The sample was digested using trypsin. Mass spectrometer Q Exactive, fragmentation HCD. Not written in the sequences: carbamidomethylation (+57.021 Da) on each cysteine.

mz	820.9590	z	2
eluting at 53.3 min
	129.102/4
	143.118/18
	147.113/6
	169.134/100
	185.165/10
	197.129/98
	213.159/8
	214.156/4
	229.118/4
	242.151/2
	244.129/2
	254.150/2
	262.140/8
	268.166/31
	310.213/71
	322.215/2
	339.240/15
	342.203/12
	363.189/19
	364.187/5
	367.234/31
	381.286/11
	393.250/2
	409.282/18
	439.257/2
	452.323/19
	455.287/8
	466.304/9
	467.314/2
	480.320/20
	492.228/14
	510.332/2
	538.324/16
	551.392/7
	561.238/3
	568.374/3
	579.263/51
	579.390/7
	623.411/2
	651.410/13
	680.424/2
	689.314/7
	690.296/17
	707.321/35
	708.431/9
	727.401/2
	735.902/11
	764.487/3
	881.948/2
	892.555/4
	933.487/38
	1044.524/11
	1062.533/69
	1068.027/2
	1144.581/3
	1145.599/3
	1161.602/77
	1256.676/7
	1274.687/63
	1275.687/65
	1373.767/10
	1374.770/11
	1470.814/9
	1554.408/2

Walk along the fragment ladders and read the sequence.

For the precursor at m/z 820.9590 in charge state 2+, the neutral mass is 1639.903 Da.

Stepping through the y ions from the C-terminus, beginning from water plus a proton (19.018):
y1 147.113: +128.095 = K
y2 262.140: +115.027 = D
y3 363.189: +101.049 = T
y4 492.228: +129.039 = E
y5 579.263: +87.035 = S
y6 707.321: +128.058 = Q
y8 933.487: +226.166 = possibly L/I + L/I
y9 1062.533: +129.046 = E
y10 1161.602: +99.069 = V
y11 1274.687: +113.085 = L/I
y13 1470.814: +196.127 = a gap that may be P + V (this step gives no order)
The whole peptide (MH+) lies 170.10 above the last y ion, matching a gap that may be A + V, or G + L/I (this step gives no order)

b series, N-terminal end first, starting from the mass of a proton (1.007):
b 268.166: +267.159 = residues left unassigned
b 367.234: +99.068 = V
b 480.320: +113.086 = L/I
b 579.390: +99.070 = V
b 708.431: +129.041 = E

Joining the ladders at b 268.166 and y 1470.814: 97.06 = P

Together the steps give <gap 170.10>PVLVE<gap 226.166>QSETDK, with each open stretch written as its mass. Any L could be I.

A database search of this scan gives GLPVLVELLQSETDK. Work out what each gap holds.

170.10: GL, 170.106 by calculation
226.166: LL, 226.168 by calculation
Whole peptide: calculated 1639.903 Da, measured 1639.903.

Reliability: near certain
Assigned peaks:
int PV-CO	169.134
int PV	197.129
y10	1161.602
int LPV	310.213
y9	1062.533
y11 13C	1275.687
y11	1274.687
y5	579.263
y8	933.487
y6	707.321
b4	367.234
b3	268.166
b5	480.320
y3	363.189
a5	452.323
int PVLV	409.282
a2	143.118
y6-NH3	690.296
int PVLVE	538.324
a4	339.240
y4	492.228
int PVLVEL	651.410
int LVE	342.203
y13++	735.902
y9-H2O	1044.524
int VL-CO	185.165
y13	1470.814
b7	708.431
y2	262.140
int LVEL	455.287
int VL	213.159
a6	551.392
b6	579.390
y6-H2O	689.314
y11-H2O	1256.676
y1	147.113
int LQ-CO	214.156
int VE	229.118
y1-H2O	129.102
y10-NH3	1144.581
int LQ	242.151
y13-NH3++	727.401
y2-H2O	244.129